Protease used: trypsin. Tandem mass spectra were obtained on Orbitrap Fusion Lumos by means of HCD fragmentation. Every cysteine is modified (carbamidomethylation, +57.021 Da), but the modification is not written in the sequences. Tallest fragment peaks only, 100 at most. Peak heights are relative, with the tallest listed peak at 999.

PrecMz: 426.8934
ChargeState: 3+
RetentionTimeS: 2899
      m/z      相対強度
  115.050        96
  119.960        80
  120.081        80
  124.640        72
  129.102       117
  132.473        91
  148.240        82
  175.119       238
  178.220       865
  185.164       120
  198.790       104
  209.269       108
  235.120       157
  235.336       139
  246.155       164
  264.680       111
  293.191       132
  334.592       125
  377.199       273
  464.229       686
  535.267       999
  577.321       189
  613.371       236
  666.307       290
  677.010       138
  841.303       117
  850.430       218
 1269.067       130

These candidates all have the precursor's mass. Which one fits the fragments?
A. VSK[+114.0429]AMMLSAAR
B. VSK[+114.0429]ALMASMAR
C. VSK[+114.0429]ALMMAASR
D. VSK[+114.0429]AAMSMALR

VSK[+114.0429]ALMASMAR, candidate B. The b and y ion matches total 3 for A, 8 for B, 5 for C and 3 for D.

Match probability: 0.99
Annotation: {"y1": 175.119, "y2": 246.155, "y3": 377.199, "y4": 464.229, "y5": 535.267, "b5": 613.371, "y6": 666.307, "y8": 850.430}